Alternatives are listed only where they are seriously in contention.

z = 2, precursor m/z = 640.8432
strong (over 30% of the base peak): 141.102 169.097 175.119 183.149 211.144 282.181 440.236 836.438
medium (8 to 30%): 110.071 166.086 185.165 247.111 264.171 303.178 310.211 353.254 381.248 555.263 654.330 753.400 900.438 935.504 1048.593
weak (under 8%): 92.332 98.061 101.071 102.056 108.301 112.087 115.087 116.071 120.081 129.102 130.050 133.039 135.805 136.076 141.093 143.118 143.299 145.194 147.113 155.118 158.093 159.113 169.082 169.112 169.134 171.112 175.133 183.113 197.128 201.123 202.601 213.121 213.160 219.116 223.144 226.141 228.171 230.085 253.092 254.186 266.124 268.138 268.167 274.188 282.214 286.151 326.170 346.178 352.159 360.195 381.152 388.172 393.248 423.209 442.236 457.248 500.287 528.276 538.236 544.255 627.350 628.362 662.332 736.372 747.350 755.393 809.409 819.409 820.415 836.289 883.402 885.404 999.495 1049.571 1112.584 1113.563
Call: APLVM[+15.9949]VVDHQR - 0.99
PTMs: oxidation on M5 | Precursor error: +0.9 ppm | Intensity explained: 83% | Cleavages seen: 9 of 10 | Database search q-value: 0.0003 | Precursor neutral mass: 1279.672 Da | Residues whose order the peaks leave open: A1-P2
Matched peaks: 101.07 imm(Q) | 110.07 imm(H) | 112.09 imm(R-NH3) | 141.10 a2 | 158.09 y1-NH3 | 169.10 b2 | 175.12 y1 | 183.15 int PL-CO | 185.17 int LV-CO | 211.14 int PL | 213.16 int LV | 219.12 int VM[+15.9949]-CO | 247.11 int VM[+15.9949] | 253.09 int DH | 254.19 a3 | 264.17 b3-H2O | 266.12 int HQ | 282.18 b3 | 286.15 y2-NH3 | 303.18 y2 | 310.21 int PLV | 346.18 int VM[+15.9949]V | 352.16 int VDH | 353.25 a4 | 360.20 int LVM[+15.9949] | 381.15 int DHQ | 381.25 b4 | 423.21 y3-NH3 | 440.24 y3 | 457.25 int PLVM[+15.9949] | 538.24 y4-NH3 | 555.26 y4 | 627.35 b6 | 654.33 y5 | 736.37 y6-NH3 | 753.40 y6 | 836.44 y7-CH4SO | 883.40 y7-NH3 | 900.44 y7 | 935.50 y8-CH4SO | 999.50 y8 | 1048.59 y9-CH4SO | 1112.58 y9

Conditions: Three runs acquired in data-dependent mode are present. Protein digestion was performed with trypsin. Tandem mass spectra were obtained by HCD.